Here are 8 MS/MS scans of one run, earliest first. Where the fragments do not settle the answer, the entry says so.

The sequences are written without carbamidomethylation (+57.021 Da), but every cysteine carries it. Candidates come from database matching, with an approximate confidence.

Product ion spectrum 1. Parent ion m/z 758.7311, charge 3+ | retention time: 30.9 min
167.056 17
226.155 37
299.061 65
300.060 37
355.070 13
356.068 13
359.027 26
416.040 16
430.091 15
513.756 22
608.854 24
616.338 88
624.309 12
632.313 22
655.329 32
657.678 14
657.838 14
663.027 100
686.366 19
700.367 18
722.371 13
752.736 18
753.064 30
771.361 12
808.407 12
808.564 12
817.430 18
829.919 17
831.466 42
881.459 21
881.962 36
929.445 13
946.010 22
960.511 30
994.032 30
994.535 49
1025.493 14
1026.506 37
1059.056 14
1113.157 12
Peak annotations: 616.34 [y6] | 831.47 [y8] | 960.51 [y9] | 608.85 [y11^2] | 881.46 [y16^2] | 994.03 [y18^2] | 663.03 [y18^3] | 929.45 [b9] | 657.84 [b12^2] | 722.37 [b13^2] | 829.92 [b15^2] | 624.31 [b6-H2O] | 752.74 [precursor-H2O^3] | 753.06 [precursor-NH3^3] | 881.96 [y16^2 iso1] | 994.54 [y18^2 iso1]
Match: ASEPKEVMGEKKESKPAATTR
Estimated confidence: 0.90
Formula: C95H164N28O34S | Theoretical neutral mass: 2273.1685 Da | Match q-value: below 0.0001

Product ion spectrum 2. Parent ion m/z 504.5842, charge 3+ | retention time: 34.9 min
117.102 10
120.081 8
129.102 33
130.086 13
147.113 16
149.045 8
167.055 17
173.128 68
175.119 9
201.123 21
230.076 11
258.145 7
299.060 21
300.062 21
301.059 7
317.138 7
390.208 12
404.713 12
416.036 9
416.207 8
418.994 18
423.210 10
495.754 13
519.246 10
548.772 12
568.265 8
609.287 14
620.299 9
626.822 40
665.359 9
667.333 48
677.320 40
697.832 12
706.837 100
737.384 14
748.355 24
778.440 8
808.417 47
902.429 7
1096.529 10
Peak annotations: 175.12 [y1] | 390.21 [y3] | 519.25 [y4] | 620.30 [y5] | 677.32 [y6] | 748.36 [y7] | 423.21 [y8^2] | 902.43 [y9] | 1096.53 [y11] | 548.77 [y11^2] | 626.82 [y12^2] | 706.84 [y13^2] | 416.21 [b3] | 667.33 [b6] | 697.83 [y13-H2O^2] | 317.14 [internal CR]
Match: VCRPPGPAGTEQSR
Estimated confidence: 0.99
Formula: C61H102N22O21S | Theoretical neutral mass: 1510.7311 Da | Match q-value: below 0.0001

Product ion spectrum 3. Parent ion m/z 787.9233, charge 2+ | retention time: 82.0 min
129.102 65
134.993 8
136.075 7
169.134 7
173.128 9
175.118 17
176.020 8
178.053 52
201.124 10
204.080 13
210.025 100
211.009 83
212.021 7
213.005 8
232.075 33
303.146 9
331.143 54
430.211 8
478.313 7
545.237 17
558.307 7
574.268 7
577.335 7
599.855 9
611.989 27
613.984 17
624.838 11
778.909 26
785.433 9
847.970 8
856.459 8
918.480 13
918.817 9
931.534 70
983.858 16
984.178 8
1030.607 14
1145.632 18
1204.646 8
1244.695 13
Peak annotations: 931.53 [y10] | 1030.61 [y11] | 1145.63 [y12] | 1244.70 [y13] | 232.08 [b2] | 331.14 [b3] | 430.21 [b4] | 545.24 [b5] | 129.10 [y1-H2O] | 204.08 [a2] | 303.15 [a3] | 778.91 [precursor-H2O^2] | 558.31 [internal PFGGAK]
Match: CAVVDVPFGGAKAGVK
Estimated confidence: 0.90
Formula: C70H115N19O20S | Theoretical neutral mass: 1573.8286 Da | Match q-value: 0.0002

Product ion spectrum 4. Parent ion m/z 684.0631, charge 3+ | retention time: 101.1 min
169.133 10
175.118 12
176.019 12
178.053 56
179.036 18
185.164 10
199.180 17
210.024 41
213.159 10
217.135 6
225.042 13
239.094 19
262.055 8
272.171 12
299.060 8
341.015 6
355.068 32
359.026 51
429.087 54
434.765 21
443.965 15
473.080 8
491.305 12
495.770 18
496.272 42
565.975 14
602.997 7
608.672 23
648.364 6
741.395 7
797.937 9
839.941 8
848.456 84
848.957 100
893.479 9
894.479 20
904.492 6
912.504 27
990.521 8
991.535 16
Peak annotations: 175.12 [y1] | 848.46 [y14^2] | 565.98 [y14^3] | 912.50 [y15^2] | 608.67 [y15^3] | 839.94 [y14-NH3^2] | 169.13 [b3-H2O^2] | 199.18 [a2] | 848.96 [y14^2 iso1]
Match: IIKPCNHVLSLSFPIRR
Estimated confidence: 0.60
Other possibilities: another sequence or form, probability 0.40

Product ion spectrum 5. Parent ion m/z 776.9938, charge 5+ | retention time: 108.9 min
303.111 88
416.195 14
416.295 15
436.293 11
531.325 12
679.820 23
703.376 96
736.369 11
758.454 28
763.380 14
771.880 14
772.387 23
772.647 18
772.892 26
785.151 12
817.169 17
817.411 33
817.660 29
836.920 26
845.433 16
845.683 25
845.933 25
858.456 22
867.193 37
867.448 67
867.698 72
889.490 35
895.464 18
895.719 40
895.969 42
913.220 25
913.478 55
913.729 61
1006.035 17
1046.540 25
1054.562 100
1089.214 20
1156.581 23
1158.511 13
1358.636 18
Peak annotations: 416.30 [y3] | 531.33 [y4] | 758.45 [y6] | 889.49 [y7] | 836.92 [y15^2] | 1006.04 [y18^2] | 1054.56 [y19^2] | 703.38 [y19^3] | 1089.21 [y29^3] | 303.11 [b3] | 416.20 [b4] | 436.29 [internal PPIK]
Match: ACALSIEESCRPGDKVPPIKPNAGEESVMNLDKLR
Estimated confidence: 0.90
Formula: C163H274N48O55S3 | Theoretical neutral mass: 3879.9281 Da | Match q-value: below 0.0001

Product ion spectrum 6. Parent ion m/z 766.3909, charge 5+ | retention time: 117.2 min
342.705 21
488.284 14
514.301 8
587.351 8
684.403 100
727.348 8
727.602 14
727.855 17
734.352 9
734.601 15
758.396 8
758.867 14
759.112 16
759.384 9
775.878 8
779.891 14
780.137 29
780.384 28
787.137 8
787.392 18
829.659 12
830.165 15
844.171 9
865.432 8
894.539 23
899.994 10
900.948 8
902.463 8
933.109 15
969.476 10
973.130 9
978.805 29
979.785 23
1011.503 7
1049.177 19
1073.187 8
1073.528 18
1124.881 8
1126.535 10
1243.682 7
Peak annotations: 488.28 [y4] | 587.35 [y5] | 684.40 [y6] | 342.71 [y6^2] | 894.54 [y8] | 1073.19 [y27^3] | 514.30 [b5] | 1011.50 [b10] | 1126.54 [b11] | 900.95 [b16^2] | 933.11 [b24^3] | 978.81 [b25^3] | 1073.53 [y27^3 iso1]
Match: KTVQGPPTSDDIFEREYKYGAHNYHPLPVALER
Estimated confidence: 0.90
Formula: C173H259N47O52 | Theoretical neutral mass: 3826.9067 Da | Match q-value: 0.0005

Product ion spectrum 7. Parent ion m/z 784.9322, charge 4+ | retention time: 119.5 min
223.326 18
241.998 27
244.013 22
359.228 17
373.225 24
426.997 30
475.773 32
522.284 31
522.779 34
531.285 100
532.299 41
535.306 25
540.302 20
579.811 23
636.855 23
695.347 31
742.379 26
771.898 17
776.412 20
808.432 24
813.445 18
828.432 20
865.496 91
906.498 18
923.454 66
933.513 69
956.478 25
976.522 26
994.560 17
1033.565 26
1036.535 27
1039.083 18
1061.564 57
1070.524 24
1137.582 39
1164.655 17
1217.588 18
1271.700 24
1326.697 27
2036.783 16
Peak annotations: 532.30 [y6] | 865.50 [y9] | 1326.70 [y13] | 771.90 [y15^2] | 828.43 [y16^2] | 535.31 [b4] | 373.23 [b6^2] | 933.51 [b8] | 1061.56 [b9] | 531.29 [b9^2] | 579.81 [b10^2] | 1271.70 [b11] | 976.52 [y10-NH3] | 522.28 [b9-H2O^2] | 522.78 [b9-NH3^2] | 1033.57 [a9] | 540.30 [internal PLITD]
Match: QLRHPLMGQPLPLITDYAVQPHVGTGAVK
Estimated confidence: 0.90
Formula: C142H230N40O38S | Theoretical neutral mass: 3135.7015 Da | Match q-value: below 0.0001
Looks chimeric with: RLSQEQVDNFTLDINTAYAR, charge 3, m/z 785.40; its peaks: 695.35 [y6] | 742.38 [b6] | 808.43 [y7] | 923.45 [y8] | 956.48 [b8] | 1036.54 [y9] | 1070.52 [b9] | 1137.58 [y10] | 1217.59 [b10]

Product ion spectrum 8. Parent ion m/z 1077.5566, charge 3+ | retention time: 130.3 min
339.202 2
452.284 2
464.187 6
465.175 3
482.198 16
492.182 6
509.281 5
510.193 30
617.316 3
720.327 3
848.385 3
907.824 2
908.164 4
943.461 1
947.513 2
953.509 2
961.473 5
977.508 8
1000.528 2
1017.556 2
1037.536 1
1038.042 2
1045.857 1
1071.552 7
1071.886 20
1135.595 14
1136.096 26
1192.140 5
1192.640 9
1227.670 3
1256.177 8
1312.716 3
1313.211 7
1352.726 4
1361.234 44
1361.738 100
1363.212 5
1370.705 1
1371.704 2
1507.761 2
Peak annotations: 1017.56 [y9] | 509.28 [y9^2] | 617.32 [y11^2] | 1037.54 [y19^2] | 1135.60 [y21^2] | 1192.14 [y22^2] | 1227.67 [y23^2] | 1256.18 [y24^2] | 1312.72 [y25^2] | 1361.23 [y26^2] | 510.19 [b5] | 720.33 [b7] | 848.39 [b9] | 961.47 [b10] | 1000.53 [y9-NH3] | 1352.73 [y26-NH3^2] | 492.18 [b5-H2O] | 943.46 [b10-H2O] | 482.20 [a5] | 1071.55 [precursor-H2O^3] | 1071.89 [precursor-NH3^3] | 339.20 [internal PLGA] | 452.28 [internal PLGAL] | 1038.04 [y19^2 iso1] | 1136.10 [y21^2 iso1] | 1192.64 [y22^2 iso1] | 1313.21 [y25^2 iso1] | 1361.74 [y26^2 iso1]
Match: EGDAHPLGALPVGTLINNVESEPGRGAQYIR
Estimated confidence: 0.90
Formula: C140H224N42O46 | Theoretical neutral mass: 3229.6480 Da | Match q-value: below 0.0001

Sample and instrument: Species in the dataset: Homo sapiens and Mus musculus. Digestion of the proteins employed trypsin. Tandem mass spectra were obtained on Q Exactive.